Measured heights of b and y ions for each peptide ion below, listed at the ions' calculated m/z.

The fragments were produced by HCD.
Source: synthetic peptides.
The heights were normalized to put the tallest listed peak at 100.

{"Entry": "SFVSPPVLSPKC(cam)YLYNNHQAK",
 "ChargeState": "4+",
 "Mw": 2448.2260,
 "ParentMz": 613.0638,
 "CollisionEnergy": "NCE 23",
 "mz_array": [235.108,334.176,421.208,644.665,677.016,706.026,711.353,739.049,768.375,811.891,868.433,874.417,917.967,966.493,1015.020],
 "intensity_array": [31,8,3,5,100,55,1,26,1,2,1,1,2,13,5],
 "annotation": ["b2","b3","b4","y16+++","y17+++","y18+++","y6","y19+++","y12++","y13++","y14++","y7","y15++","y16++","y17++"]}

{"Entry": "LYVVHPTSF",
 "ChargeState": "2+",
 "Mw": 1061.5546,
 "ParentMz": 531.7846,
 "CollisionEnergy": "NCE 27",
 "mz_array": [166.086,253.118,277.155,376.223,451.219,588.278,612.350,687.346,786.414,810.451,897.483,949.478],
 "intensity_array": [11,7,45,7,28,13,6,22,100,3,4,35],
 "annotation": ["y1","y2","b2","b3","y4","y5","b5","y6","y7","b7","b8","y8"]}

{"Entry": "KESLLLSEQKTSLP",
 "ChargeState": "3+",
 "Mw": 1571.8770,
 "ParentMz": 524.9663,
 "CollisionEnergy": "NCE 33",
 "mz_array": [116.071,173.092,229.155,258.145,345.177,458.261,545.329,571.345,629.356,672.872,673.388,684.429,729.414,771.461,900.504,1028.562],
 "intensity_array": [100,5,4,5,2,8,2,21,2,7,6,13,2,3,3,4],
 "annotation": ["y1","b3++","y2","b2","b3","b4","y5","b5","b11++","b12++","y6","b6","b13++","b7","b8","b9"]}

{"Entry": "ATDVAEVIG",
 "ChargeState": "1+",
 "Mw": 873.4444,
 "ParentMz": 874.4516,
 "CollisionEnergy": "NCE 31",
 "mz_array": [173.092,189.123,288.119,387.187,458.225,587.267,686.336,799.420],
 "intensity_array": [10,48,5,14,52,100,86,29],
 "annotation": ["b2","y2","b3","b4","b5","b6","b7","b8"]}

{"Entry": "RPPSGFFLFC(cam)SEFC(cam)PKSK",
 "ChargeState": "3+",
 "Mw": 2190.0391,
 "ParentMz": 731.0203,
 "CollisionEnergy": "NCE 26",
 "mz_array": [147.113,234.145,254.161,321.672,362.240,383.699,395.206,438.246,448.221,451.748,459.293,491.737,495.267,525.282,571.752,605.297,619.323,642.336,645.286,648.813,701.828,713.335,766.392,775.363,786.869,789.404,866.884,895.434,902.488,969.450,979.458,982.466,1017.976,1022.974,1049.557,1142.497,1209.587,1289.565,1296.619,1402.649,1425.662,1572.730,1732.761],
 "intensity_array": [8,13,1,3,3,5,21,2,3,52,49,16,3,33,36,12,26,24,30,6,8,13,38,2,8,70,7,23,100,1,3,72,10,7,48,54,9,29,2,3,6,3,3],
 "annotation": ["y1","y2","b2","b6++","y3","y6++","b7++","b4","y7++","b8++","y4","y8++","b5","b9++","y9++","b10++","y5","b6","y10++","b11++","y11++","b12++","y6","y12++","b13++","b7","b14++","y7","b8","y16++","b16++","y8","y17++","b17++","b9","y9","b10","y10","b11","y11","b12","b13","b14"]}

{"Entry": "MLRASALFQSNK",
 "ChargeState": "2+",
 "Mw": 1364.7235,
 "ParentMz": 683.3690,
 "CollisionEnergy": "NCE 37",
 "mz_array": [147.113,245.132,261.156,348.188,372.215,401.233,445.749,472.270,476.246,559.302,610.316,623.315,630.339,736.399,743.423,890.492,894.468,965.505,1018.550,1105.582,1121.606,1219.625],
 "intensity_array": [54,27,30,31,3,14,2,2,4,6,3,7,37,2,100,56,3,5,28,15,2,12],
 "annotation": ["y1","b2","y2","y3","b7++","b3","b8++","b4","y4","b5","b11++","y5","b6","y6","b7","b8","y8","y9","b9","b10","y10","b11"]}

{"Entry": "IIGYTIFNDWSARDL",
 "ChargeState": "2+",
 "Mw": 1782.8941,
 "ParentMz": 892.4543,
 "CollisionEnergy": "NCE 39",
 "mz_array": [132.102,227.175,247.129,284.197,403.230,474.267,548.308,561.299,747.378,862.405,976.448,1123.517,1236.601,1337.648,1500.712,1557.733],
 "intensity_array": [1,46,2,40,12,14,3,21,100,12,25,56,22,25,4,32],
 "annotation": ["y1","b2","y2","b3","y3","y4","b5","y5","y6","y7","y8","y9","y10","y11","y12","y13"]}